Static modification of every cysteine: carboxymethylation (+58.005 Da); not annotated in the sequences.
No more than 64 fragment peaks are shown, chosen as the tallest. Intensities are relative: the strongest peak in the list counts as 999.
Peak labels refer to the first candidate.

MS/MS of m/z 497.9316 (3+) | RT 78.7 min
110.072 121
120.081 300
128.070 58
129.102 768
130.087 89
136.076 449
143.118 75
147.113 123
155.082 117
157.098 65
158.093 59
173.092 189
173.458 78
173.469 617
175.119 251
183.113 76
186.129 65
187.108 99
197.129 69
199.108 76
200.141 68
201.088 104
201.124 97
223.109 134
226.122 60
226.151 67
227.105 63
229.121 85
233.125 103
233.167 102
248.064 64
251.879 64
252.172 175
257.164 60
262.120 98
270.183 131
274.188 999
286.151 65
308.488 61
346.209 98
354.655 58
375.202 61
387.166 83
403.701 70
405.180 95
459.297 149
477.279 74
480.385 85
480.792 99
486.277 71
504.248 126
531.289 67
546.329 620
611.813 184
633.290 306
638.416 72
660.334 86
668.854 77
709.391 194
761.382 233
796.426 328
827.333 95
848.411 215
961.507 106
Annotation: y1+ +R = 175.119 | y2+ +V = 274.188 | y4+ +DD = 504.248 | y5+ +E = 633.290 | y6+ +K = 761.382 | y7+ +S = 848.411 | y8+ +L = 961.507 | y10++ +FN = 611.813 | b1+ +(fo)-K = 157.098 | b2+ +L = 270.183 | b4+ +FN = 531.289 | y1-NH3+ = 158.093 | y2-NH3+ = 257.164 | b2-H2O+ = 252.172 | a1+ = 129.102 | int. LS-H2O = 183.113 | int. LS = 201.124 | int. FN = 262.120 | int. LFN = 375.202 | Imm-F = 120.081
Rank 1: (fo)-KLFNLSKEDDVR - leaning or K(fo)LFNLSKEDDVR - doubtful

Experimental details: Species sampled: Homo sapiens. Sample conditions: material: immortalized podocytes, streptavidin pulldown; treatment: BioID bait Cdc42; genotype: wild type. The enzyme used for digestion was trypsin. Spectrometer: Orbitrap Fusion.